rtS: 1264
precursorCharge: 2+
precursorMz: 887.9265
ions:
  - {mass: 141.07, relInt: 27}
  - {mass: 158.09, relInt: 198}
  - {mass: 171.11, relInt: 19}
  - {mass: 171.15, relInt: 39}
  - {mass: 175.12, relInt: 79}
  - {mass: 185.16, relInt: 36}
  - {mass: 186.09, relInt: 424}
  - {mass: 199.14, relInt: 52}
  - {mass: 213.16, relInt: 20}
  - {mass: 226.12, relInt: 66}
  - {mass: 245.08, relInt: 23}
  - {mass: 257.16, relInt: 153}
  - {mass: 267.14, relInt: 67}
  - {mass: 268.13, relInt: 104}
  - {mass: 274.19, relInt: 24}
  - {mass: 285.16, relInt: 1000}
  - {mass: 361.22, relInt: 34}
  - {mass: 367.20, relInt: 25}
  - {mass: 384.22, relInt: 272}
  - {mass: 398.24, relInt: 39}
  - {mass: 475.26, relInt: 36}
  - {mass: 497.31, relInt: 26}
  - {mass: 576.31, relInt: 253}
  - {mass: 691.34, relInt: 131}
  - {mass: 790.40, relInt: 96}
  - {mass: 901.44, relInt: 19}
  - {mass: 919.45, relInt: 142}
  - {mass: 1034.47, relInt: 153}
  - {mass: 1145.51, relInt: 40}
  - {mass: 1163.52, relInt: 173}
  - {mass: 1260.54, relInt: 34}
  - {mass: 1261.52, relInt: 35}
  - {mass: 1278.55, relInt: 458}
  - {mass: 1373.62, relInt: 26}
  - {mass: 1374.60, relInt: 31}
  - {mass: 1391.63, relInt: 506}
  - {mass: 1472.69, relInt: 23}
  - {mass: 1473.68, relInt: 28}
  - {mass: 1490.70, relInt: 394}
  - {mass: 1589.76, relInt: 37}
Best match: NAVVIDEDEVDTNSVR, probability 0.99
Monoisotopic mass: 1773.8381 Da; Backbone bonds with an ion: 14 of 15; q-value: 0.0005; Protein's organism: Thermoclostridium stercorarium; Stretches of unproven order: N1-A2
Ions assigned: 175.12 = y1; 274.19 = y2; 361.22 = y3; 475.26 = y4; 576.31 = y5; 691.34 = y6; 790.40 = y7; 919.45 = y8; 1034.47 = y9; 1163.52 = y10; 1278.55 = y11; 1391.63 = y12; 1490.70 = y13; 1589.76 = y14; 186.09 = b2; 285.16 = b3; 384.22 = b4; 497.31 = b5; 901.44 = y8-H2O; 1145.51 = y10-H2O; 1260.54 = y11-H2O; 1261.52 = y11-NH3; 1373.62 = y12-H2O; 1374.60 = y12-NH3; 1472.69 = y13-H2O; 1473.68 = y13-NH3; 267.14 = b3-H2O; 268.13 = b3-NH3; 367.20 = b4-NH3; 158.09 = a2; 257.16 = a3; 171.11 = int(AV); 171.15 = int(VV-CO); 185.16 = int(VI-CO); 199.14 = int(VV); 213.16 = int(VI); 245.08 = int(DE)

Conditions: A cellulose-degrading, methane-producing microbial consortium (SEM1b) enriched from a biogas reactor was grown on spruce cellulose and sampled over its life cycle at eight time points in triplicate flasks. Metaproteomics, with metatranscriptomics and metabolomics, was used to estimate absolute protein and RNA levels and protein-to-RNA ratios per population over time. The peptides result from digestion with trypsin. Acquisition: HCD on Q Exactive.